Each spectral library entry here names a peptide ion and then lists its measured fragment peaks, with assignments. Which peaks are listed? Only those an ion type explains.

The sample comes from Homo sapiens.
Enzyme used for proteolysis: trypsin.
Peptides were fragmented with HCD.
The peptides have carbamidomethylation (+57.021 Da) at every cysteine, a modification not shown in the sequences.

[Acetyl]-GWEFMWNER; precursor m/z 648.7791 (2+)
120.081;3 "imm(F)"
159.092;85 "imm(W)"
175.120;17 "y1"
268.109;4 "b2-18"
286.119;58 "b2"
286.148;2 "y2-18"
304.161;8 "y2"
316.130;27 "internal WE"
401.179;4 "y3-17"
415.163;51 "b3"
418.206;28 "y3"
463.197;2 "internal WEF"
562.230;16 "b4"
587.261;4 "y4-17"
604.286;60 "y4"
639.772;3 "parent-18(2+)"
718.301;3 "y5-17"
735.325;66 "y5"
882.394;100 "y6"
993.419;9 "y7-18"
1011.437;33 "y7"
1197.526;6 "y8"
Estimated probability: 0.99

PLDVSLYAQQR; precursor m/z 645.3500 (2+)
175.120;11 "y1"
183.150;72 "a2"
187.108;5 "internal VS"
211.145;27 "b2"
303.180;5 "y2"
326.172;98 "b3"
397.247;22 "a4"
414.209;4 "y3-17"
425.241;14 "b4"
431.239;7 "y3"
485.252;4 "y4-17"
502.275;22 "y4"
512.273;5 "b5"
665.339;48 "y5"
778.422;30 "y6"
865.455;100 "y7"
964.525;35 "y8"
1079.552;93 "y9"
1192.638;25 "y10"
Estimated probability: 0.99

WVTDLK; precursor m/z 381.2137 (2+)
129.103;33 "y1-18"
130.087;15 "y1-17"
147.113;38 "y1"
159.092;59 "imm(W)"
201.124;4 "internal VT"
217.082;6 "internal TD"
242.187;11 "y2-18"
258.160;47 "a2"
260.197;100 "y2"
286.155;9 "b2"
298.137;7 "internal VTD-18"
316.151;17 "internal VTD"
330.166;4 "internal TDL"
357.213;3 "y3-18"
372.700;19 "parent-17(2+)"
375.224;12 "y3"
429.235;3 "internal VTDL"
458.261;3 "y4-18"
476.272;45 "y4"
557.331;5 "y5-18"
575.341;56 "y5"
Estimated probability: 0.99

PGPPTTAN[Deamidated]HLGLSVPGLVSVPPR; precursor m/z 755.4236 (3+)
201.124;7 "internal LS"
268.166;9 "internal PGL"
367.235;5 "internal VPGL"
369.225;19 "y3"
437.710;5 "b9(2+)"
461.278;11 "y9(2+)"
522.761;6 "b11(2+)"
555.325;22 "y5"
579.302;8 "b12(2+)"
613.813;13 "b13-18(2+)"
622.818;7 "b13(2+)"
654.394;14 "y6"
672.364;9 "b14(2+)"
824.503;10 "y8"
921.554;100 "y9"
1007.066;6 "y20(2+)"
1084.111;5 "y22(2+)"
1107.650;10 "y11"
1277.764;13 "y13"
1325.690;5 "b14-18"
1343.719;9 "b14"
Estimated probability: 0.99